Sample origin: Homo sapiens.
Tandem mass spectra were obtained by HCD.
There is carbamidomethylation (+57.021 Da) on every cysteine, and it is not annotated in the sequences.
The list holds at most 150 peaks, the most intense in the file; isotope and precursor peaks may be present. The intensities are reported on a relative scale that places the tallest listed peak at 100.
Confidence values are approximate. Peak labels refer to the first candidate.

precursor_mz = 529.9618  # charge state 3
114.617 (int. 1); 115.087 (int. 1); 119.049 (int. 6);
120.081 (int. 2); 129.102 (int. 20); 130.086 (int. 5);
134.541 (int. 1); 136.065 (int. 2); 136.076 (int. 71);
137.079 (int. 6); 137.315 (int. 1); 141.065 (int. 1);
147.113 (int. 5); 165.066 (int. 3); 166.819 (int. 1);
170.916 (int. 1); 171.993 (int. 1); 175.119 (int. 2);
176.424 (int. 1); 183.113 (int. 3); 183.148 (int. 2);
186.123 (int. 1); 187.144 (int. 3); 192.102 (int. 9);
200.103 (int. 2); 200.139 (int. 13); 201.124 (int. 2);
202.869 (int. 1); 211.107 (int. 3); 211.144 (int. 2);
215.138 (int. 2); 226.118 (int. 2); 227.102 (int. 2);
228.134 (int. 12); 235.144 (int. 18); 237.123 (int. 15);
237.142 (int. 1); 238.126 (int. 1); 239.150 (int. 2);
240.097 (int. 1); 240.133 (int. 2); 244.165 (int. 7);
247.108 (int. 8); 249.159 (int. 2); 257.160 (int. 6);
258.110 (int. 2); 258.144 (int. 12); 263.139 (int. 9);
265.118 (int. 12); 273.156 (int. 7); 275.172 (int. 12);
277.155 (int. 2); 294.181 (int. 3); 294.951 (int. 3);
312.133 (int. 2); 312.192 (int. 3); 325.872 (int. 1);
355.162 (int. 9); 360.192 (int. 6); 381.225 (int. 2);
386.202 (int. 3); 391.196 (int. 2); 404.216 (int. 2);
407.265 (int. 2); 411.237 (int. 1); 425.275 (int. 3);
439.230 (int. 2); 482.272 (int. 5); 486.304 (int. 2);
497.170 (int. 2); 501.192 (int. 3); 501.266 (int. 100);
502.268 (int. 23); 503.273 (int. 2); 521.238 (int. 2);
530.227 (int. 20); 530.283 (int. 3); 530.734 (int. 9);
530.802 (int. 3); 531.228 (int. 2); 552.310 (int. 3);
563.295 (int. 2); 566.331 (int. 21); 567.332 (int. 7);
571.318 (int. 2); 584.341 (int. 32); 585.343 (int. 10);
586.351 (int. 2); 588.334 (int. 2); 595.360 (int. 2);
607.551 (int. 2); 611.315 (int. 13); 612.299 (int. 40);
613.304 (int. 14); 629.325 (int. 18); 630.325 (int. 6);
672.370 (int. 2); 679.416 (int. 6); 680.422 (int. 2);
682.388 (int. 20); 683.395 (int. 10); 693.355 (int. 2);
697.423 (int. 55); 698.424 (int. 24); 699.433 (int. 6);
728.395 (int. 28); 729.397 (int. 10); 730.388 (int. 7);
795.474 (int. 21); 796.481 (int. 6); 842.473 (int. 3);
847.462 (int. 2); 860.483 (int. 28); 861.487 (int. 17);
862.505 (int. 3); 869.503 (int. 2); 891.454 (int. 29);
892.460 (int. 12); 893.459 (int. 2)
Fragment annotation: 129.102 -> y1-H2O | 130.086 -> y1-NH3 | 136.076 -> Imm-Y | 137.079 -> Imm-Y iso1 | 147.113 -> y1 | 183.148 -> PL-CO internal | 186.123 -> GK internal | 187.144 -> LT-CO internal | 200.139 -> VQ-CO internal | 211.144 -> PL internal | 215.138 -> LT internal | 226.118 -> QP internal | 227.102 -> PE internal | 228.134 -> VQ internal | 235.144 -> YV-CO internal | 240.097 -> EQ-H2O internal | 249.159 -> IY-CO internal | 257.160 -> y2-H2O | 258.110 -> EQ internal | 258.144 -> y2-NH3 | 263.139 -> YV internal | 273.156 -> b3 | 275.172 -> y2 | 277.155 -> IY internal | 294.181 -> PLT-H2O internal | 312.192 -> PLT internal | 355.162 -> QPE internal | 386.202 -> y3-H2O | 391.196 -> YVQ internal | 404.216 -> y3 | 425.275 -> PLTI internal | 501.266 -> y4 | 502.268 -> y4 iso1 | 503.273 -> y4 iso2 | 566.331 -> b6-H2O | 567.332 -> b6-H2O iso1 | 584.341 -> b6 | 585.343 -> b6 iso1 | 586.351 -> b6 iso2 | 611.315 -> y5-H2O | 612.299 -> y5-NH3 | 613.304 -> y5-NH3 iso1 | 629.325 -> y5 | 630.325 -> y5 iso1 | 679.416 -> b7-H2O | 680.422 -> b7-H2O iso1 | 697.423 -> b7 | 698.424 -> b7 iso1 | 699.433 -> b7 iso2 | 728.395 -> y6 | 729.397 -> y6 iso1 | 842.473 -> b8-H2O | 860.483 -> b8 | 861.487 -> b8 iso1 | 891.454 -> y7 | 892.460 -> y7 iso1 | 893.459 -> y7 iso2
Candidate: SGKPLTIYVQPEQK 0.99
Modifications: none; Chemical formula: C72H118N18O22; Calculated monoisotopic mass: 1586.8668 Da; Precursor error: -2.0 ppm; Protein: Glutamyl aminopeptidase (ENPEP, Q07075); Position in protein: 303-316; Organism: Homo sapiens; Precursor neutral mass: 1586.864 Da